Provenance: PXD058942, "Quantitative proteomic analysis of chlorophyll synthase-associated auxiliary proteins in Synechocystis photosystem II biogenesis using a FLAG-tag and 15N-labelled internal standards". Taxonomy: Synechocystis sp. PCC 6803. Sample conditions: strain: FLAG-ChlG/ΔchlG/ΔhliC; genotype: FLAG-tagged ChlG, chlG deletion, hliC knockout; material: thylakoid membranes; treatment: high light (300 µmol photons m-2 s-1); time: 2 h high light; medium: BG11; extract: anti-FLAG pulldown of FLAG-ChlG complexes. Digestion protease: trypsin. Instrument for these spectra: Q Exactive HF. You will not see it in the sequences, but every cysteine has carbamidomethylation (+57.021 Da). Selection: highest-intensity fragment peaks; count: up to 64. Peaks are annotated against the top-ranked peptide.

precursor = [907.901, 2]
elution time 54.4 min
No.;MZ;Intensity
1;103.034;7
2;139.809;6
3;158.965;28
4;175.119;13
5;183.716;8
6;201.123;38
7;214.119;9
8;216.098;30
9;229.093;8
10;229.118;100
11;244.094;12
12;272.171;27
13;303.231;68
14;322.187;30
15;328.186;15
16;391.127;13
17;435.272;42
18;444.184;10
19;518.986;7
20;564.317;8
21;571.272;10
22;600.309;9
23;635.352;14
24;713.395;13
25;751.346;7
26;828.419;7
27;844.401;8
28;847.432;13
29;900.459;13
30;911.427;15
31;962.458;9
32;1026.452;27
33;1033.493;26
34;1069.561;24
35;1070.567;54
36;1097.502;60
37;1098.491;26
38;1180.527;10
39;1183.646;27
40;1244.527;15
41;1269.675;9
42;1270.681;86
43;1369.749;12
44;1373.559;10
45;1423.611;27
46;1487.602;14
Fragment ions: {"229.118": "b2", "1097.502": "y9", "435.272": "y3", "201.123": "a2", "216.098": "NE-28 internal", "322.187": "y2", "1423.611": "y12-64", "1026.452": "y8", "1033.493": "y9-64", "1244.527": "y10", "911.427": "y7", "328.186": "b3", "1487.602": "y12", "635.352": "y5", "391.127": "NEM(ox) internal", "847.432": "y7-64", "175.119": "y1", "244.094": "NE internal", "1180.527": "y10-64", "1373.559": "y11", "571.272": "b5", "962.458": "y8-64", "214.119": "VN internal", "564.317": "y4"}
Match: DLVNEM(ox)ADEM(ox)AEIFR [99%]
Modified residues: oxidation on M6 and oxidation on M10 | Molecular formula: C75H119N19O29S2 | Monoisotopic mass: 1813.7863 Da | Explained intensity: 55% | Bond coverage: 12 of 14 | Protein: Small ribosomal subunit protein bS1A (rps1A, P73530)